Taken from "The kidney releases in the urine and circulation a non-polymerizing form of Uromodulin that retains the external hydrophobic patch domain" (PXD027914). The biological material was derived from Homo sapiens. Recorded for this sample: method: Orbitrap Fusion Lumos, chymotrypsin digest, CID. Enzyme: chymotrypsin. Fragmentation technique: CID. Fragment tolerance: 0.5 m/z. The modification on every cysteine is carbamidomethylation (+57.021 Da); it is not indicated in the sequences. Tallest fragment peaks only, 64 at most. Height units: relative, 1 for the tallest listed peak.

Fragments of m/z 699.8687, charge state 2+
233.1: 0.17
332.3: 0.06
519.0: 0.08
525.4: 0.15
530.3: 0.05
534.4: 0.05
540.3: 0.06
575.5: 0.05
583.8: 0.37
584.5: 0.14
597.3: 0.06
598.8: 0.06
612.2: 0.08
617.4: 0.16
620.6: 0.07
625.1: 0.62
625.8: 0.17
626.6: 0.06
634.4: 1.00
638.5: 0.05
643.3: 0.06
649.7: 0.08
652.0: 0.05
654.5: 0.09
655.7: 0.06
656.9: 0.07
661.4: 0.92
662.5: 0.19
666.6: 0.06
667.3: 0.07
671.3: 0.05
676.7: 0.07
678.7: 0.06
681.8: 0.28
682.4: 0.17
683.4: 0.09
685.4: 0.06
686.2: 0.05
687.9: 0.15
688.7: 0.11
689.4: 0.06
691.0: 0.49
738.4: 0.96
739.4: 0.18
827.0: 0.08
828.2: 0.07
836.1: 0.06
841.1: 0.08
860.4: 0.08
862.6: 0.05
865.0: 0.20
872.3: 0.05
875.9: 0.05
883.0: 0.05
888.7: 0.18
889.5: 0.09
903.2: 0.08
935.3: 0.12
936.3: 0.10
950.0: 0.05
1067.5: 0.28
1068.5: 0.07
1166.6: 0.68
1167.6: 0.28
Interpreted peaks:
233.1 → y2 +TL
332.3 → y3 +V
661.4 → y6 +PTM
889.5 → y8 +DL
625.1 → b5
738.4 → b6 +L
1067.5 → b9 +PTM
1166.6 → b10 +V
583.8 → b10^2
634.4 → b11^2 +T
643.3 → y6-H2O
597.3 → a5
691.0 → precursor-H2O^2
662.5 → y6 iso1
739.4 → b6 iso1
1068.5 → b9 iso1
1167.6 → b10 iso1
Best candidate: [Gln->pyro-Glu]-QRIEDLPTMVTL
Confidence: 99%
Mods: cyclisation to pyroglutamate on the N-terminus
Precursor error: +0.3 ppm
Protein: von Willebrand factor (VWF, P04275)
Residues whose order the peaks leave open: Q1-E4, P7-M9